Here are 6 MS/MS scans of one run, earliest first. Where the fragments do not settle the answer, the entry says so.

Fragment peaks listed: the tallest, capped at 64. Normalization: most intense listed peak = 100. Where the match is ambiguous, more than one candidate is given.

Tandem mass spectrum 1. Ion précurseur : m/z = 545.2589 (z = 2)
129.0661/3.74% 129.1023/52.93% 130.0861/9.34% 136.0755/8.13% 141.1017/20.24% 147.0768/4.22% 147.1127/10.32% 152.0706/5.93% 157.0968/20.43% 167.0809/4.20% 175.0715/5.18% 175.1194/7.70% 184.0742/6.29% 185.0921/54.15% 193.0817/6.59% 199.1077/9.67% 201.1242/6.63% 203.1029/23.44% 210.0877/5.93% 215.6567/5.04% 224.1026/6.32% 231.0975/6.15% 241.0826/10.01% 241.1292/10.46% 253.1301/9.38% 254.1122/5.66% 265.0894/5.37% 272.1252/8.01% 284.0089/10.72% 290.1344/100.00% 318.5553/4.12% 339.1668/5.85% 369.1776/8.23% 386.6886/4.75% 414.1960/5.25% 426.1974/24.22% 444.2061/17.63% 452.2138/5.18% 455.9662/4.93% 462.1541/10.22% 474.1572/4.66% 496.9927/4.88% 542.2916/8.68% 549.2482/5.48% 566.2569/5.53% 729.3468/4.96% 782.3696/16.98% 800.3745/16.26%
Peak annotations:
mz,ion
290.1344,y3
426.1974,b3-H2O
444.2061,b3
782.3696,b7-H2O
800.3745,b7
241.0826,b2-H2O
272.1252,y3-H2O
193.0817,y2
231.0975,a2
549.2482,y6
175.0715,y2-H2O
729.3468,b6
Candidate sequences:
* EEK[Carbamidomethyl]PTSAPSS (tentative)
* EE[Carbamidomethyl]KPTSAPSS (speculative)

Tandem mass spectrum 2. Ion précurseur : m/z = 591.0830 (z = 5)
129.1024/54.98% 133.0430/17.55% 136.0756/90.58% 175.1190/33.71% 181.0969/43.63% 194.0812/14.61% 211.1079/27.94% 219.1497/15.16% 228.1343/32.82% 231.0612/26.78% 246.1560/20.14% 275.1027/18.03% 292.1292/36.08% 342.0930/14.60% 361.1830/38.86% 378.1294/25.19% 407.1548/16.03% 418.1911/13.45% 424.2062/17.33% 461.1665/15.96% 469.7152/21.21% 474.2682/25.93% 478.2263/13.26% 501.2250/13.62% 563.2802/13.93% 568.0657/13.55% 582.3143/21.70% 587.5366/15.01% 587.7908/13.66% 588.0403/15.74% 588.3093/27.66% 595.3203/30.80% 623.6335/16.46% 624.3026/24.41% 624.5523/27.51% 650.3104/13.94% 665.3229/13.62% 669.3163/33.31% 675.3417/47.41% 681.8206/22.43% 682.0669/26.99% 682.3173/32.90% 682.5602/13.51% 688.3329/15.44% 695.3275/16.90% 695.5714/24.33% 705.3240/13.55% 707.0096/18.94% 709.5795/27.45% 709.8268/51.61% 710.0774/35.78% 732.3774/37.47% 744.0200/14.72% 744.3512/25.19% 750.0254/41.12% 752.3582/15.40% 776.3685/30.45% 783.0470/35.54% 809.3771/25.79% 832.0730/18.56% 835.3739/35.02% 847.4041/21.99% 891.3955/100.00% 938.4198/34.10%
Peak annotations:
mz,ion
136.0756,immonium Y
750.0254,y18 3+
732.3774,y6
783.0470,y19 3+
175.1190,y1
669.3163,y16 3+
228.1343,b2
595.3203,y5
211.1079,b2-NH3
378.1294,internal DDF
847.4041,y7
707.0096,y17 3+
832.0730,y20 3+
424.2062,y7 2+
623.6335,y15 3+
Candidate sequences:
* VQDDFVEIHGKH[Carbamidomethyl]NERQDDHGYISR (speculative)
* VQDDFVEIH[Carbamidomethyl]GKHNERQDDHGYISR (speculative)
* VQDDFVEIHGK[Carbamidomethyl]HNERQDDHGYISR (speculative)

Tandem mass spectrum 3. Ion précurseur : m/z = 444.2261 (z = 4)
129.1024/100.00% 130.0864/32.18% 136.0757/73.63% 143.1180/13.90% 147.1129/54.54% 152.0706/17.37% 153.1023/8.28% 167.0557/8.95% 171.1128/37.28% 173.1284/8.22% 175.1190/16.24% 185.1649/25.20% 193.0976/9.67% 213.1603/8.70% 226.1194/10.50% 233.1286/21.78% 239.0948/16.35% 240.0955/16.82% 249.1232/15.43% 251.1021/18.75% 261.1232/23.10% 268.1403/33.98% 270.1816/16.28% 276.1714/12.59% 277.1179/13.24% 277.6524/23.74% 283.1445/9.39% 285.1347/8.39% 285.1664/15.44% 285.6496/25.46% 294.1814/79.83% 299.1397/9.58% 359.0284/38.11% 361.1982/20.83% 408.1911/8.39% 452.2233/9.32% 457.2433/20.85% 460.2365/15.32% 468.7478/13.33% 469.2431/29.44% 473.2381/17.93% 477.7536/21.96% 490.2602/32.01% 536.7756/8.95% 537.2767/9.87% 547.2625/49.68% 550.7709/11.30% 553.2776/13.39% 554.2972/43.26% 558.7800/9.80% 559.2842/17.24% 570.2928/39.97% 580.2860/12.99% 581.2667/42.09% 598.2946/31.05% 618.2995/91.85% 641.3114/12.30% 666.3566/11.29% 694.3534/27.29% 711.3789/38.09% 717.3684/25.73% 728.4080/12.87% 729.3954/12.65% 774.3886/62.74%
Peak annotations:
mz,ion
129.1024,y1-H2O
294.1814,y2
136.0757,immonium Y
147.1129,y1
581.2667,b5-NH3
570.2928,y4
711.3789,b6
268.1403,b2-NH3
130.0864,y1-NH3
598.2946,b5
694.3534,b6-NH3
285.6496,y4 2+
477.7536,b8 2+
457.2433,y3
559.2842,b9 2+
285.1664,b2
468.7478,b8-H2O 2+
580.2860,b5-H2O
276.1714,y2-H2O
550.7709,b9-NH3 2+
452.2233,b4-NH3
Candidate sequences:
* QRPSEIKDYSP[Oxidation]YFK (fair)

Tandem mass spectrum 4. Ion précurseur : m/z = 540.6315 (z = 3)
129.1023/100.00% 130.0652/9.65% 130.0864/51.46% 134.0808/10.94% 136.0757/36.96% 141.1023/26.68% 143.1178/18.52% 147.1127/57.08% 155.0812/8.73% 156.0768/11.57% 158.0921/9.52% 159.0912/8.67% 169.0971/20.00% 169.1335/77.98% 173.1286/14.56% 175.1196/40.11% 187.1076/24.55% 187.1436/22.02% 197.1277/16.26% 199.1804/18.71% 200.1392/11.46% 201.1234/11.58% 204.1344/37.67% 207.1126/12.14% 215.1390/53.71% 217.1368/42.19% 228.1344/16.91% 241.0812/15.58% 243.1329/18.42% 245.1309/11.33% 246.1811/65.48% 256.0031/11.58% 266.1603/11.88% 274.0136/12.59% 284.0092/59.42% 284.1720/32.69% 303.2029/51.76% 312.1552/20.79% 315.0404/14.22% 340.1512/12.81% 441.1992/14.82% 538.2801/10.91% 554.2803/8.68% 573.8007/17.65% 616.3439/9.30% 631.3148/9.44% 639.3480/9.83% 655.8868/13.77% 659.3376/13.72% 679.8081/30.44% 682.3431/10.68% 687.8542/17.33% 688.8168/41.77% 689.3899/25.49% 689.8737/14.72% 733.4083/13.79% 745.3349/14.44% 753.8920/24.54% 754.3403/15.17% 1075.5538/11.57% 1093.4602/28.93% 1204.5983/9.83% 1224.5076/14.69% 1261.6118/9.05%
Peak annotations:
mz,ion
129.1023,y1-H2O
246.1811,y2
147.1127,y1
215.1390,a2
130.0864,y1-NH3
689.3899,y11 2+
753.8920,y12 2+
243.1329,b2
573.8007,b9 2+
687.8542,b11 2+
682.3431,b5-NH3
Candidate sequences:
* LEK[Carbamidomethyl]DRFSVNLDVK (speculative)
* LEKD[Carbamidomethyl]RFSVNLDVK (speculative)

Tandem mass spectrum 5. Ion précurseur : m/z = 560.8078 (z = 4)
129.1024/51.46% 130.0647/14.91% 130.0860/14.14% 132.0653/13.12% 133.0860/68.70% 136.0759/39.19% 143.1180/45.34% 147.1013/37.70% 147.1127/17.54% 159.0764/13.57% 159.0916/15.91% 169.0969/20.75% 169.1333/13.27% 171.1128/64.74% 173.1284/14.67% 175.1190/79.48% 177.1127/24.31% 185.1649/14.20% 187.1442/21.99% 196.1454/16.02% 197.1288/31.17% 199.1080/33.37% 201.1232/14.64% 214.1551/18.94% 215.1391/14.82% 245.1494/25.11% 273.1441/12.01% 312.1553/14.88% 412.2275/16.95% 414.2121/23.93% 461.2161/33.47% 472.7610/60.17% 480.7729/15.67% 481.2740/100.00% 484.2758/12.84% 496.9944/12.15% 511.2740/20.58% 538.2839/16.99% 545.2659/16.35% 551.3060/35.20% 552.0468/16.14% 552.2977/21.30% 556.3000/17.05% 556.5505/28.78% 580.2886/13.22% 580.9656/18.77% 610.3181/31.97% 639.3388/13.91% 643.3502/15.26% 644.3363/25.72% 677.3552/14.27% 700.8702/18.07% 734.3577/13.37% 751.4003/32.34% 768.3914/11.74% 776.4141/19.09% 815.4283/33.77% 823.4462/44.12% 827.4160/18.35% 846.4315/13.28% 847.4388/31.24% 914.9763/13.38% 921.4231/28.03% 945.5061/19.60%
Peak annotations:
mz,ion
175.1190,y1
823.4462,b8-NH3
136.0759,immonium Y
815.4283,y12 2+
751.4003,y11 2+
610.3181,y14 3+
556.5505,parent-NH3 4+
644.3363,y9 2+
214.1551,a2
700.8702,y10 2+
556.3000,parent-H2O 4+
643.3502,y15 3+
914.9763,y14 2+
580.2886,y8 2+
Candidate sequences:
* QLAVAQQTLKNELDRYH[Carbamidomethyl]R (speculative)
* QLAVAQQTLKNE[Carbamidomethyl]LDRYHR (speculative)
* QLAVAQQTLKNELD[Carbamidomethyl]RYHR (speculative)

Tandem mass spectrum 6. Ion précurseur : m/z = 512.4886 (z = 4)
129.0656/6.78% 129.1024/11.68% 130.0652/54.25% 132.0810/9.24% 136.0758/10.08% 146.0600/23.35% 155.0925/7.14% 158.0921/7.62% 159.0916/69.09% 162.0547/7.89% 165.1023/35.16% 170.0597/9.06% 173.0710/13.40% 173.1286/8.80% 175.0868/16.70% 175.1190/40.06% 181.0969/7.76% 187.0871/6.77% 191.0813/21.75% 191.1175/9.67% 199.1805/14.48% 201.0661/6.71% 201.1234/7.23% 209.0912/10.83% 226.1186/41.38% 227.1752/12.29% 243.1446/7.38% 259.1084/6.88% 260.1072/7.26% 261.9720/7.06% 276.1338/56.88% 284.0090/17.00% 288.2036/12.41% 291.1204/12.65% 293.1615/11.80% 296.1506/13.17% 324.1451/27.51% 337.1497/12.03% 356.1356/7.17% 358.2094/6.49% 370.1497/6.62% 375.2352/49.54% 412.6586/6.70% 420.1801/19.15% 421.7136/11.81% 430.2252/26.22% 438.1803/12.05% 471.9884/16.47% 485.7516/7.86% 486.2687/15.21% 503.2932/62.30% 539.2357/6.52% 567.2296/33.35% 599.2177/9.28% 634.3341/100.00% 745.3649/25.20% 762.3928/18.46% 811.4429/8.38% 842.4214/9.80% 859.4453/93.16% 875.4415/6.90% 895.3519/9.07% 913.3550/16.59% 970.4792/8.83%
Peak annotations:
mz,ion
634.3341,y5
859.4453,y7
159.0916,immonium W
503.2932,y4
276.1338,internal FQ
375.2352,y3
226.1186,internal QP
175.1190,y1
567.2296,b4
324.1451,b2
430.2252,y7 2+
745.3649,y6-NH3
420.1801,b3-H2O
762.3928,y6
913.3550,b7
486.2687,y4-NH3
296.1506,a2
288.2036,y2
421.7136,y7-NH3 2+
842.4214,y7-NH3
895.3519,b7-H2O
970.4792,y8-NH3
173.1286,internal SL-CO
158.0921,y1-NH3
243.1446,y4-H2O 2+
260.1072,internal QM
201.1234,internal SL
129.0656,internal GA
412.6586,b6-H2O 2+
539.2357,a4
358.2094,y3-NH3
Candidate sequences:
* HWNEW[Dioxidation]GAFQPQMQSLR (good)

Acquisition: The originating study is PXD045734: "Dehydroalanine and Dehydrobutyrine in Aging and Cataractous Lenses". Sample species: Homo sapiens. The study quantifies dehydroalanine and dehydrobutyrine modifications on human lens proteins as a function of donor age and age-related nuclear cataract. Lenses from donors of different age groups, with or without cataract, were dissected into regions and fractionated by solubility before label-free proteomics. Lens regions homogenized and split into water-soluble, urea-soluble and urea-insoluble fractions; reduced, alkylated, trypsin-digested, STAGE-tip cleaned; nanoLC C18 90-min gradient, Q Exactive Plus, data-dependent HCD MS/MS. Sample conditions: material: lens fiber cells; extract: urea-insoluble fraction; lens region: cortex. Enzymatic digestion was performed using trypsin. The fragmentation method was HCD.